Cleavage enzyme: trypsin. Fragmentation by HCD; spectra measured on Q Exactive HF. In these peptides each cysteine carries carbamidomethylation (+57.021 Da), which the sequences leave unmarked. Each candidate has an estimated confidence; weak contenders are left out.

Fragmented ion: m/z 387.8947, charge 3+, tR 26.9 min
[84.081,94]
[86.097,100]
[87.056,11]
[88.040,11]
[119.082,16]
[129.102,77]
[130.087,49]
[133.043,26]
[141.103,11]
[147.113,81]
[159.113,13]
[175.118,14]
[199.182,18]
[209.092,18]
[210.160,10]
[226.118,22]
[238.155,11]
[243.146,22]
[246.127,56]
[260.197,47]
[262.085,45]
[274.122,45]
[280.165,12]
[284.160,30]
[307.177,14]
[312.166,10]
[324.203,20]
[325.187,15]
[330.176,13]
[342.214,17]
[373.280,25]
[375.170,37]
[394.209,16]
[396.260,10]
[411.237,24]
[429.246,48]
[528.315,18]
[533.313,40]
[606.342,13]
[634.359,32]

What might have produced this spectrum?
1. NKVSVTCLIK (confident)

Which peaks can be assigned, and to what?
y1 at 147.11, y2 at 260.20, y3 at 373.28, y4 at 533.31, y5 at 634.36, b2 at 243.15, b3 at 342.21, b4 at 429.25, b5 at 528.32, y1-H2O at 129.10, y1-NH3 at 130.09, b2-NH3 at 226.12, b3-H2O at 324.20, b3-NH3 at 325.19, b4-H2O at 411.24, a1 at 87.06, int. CL-CO at 246.13, int. TC at 262.09, int. CL at 274.12, int. TCL at 375.17, imm K-NH3 at 84.08, imm L/I at 86.10, imm C(cam) at 133.04